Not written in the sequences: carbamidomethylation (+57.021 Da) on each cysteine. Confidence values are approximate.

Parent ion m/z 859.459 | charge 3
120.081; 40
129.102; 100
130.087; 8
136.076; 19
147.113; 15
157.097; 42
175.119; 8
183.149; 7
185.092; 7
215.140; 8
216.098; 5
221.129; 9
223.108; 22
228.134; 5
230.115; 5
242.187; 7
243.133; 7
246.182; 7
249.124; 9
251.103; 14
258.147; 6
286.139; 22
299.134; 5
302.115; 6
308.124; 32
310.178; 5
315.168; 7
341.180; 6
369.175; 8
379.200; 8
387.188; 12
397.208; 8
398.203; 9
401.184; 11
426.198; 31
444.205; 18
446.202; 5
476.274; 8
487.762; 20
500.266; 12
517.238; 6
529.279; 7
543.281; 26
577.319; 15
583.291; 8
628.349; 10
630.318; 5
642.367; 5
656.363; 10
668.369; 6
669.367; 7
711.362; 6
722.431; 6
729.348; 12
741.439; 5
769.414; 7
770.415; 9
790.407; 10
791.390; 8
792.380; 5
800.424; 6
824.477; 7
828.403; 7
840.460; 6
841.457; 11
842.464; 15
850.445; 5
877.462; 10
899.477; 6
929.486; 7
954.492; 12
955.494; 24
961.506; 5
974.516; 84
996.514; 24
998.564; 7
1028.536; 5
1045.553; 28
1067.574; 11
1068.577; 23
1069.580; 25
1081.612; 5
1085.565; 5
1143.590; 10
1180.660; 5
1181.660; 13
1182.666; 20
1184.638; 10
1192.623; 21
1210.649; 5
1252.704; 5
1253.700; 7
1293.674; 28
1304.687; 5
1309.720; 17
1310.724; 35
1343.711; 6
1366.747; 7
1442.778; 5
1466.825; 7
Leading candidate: [+43.0058]-IETGVLKPGM[+15.9949]VVTFAPSNVTTEVK
Chance of being right: 0.80
Alternative assignments: [+43.0058]-IETGVLKP[+15.9949]GMVVTFAPSNVTTEVK, probability 0.10
Precursor neutral mass: 2575.355 Da
Marked peaks for the leading candidate: imm. F (120.081), a1 (129.102), y1-NH3 (130.087), y1 (147.113), b1 (157.097), PS internal (185.092), TF-CO internal (221.129), LK internal (242.187), y2 (246.182), TF internal (249.124), a2 (258.147), b2 (286.139), PSN internal (299.134), PGM[+15.9949] internal (302.115), NVT internal (315.168), b3-H2O (369.175), b3 (387.188), PSNV internal (398.203), PGM[+15.9949]V internal (401.184), b4-H2O (426.198), b4 (444.205), y4 (476.274), y9++ (487.762), b5 (543.281), y5 (577.319), b6 (656.363), b16-H2O++ (841.457), y8 (877.462), y9 (974.516), y10-NH3 (1028.536), y10 (1045.553), b10 (1085.565), b11 (1184.638), y11 (1192.623), y23++ (1210.649), y12 (1293.674), b13-H2O (1366.747)

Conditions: The origin of the sample is Sporothrix sp. EVs lyophilized, bead-lysed in 8 M urea, reduced (DTT), alkylated (iodoacetamide), trypsin-digested, stage-tip desalted; nanoLC C18 90-min gradient on Orbitrap Exploris 480, DDA with HCD. The proteins had been digested by trypsin. Mass spectrometer: Orbitrap Exploris 480. Fragmentation method: HCD.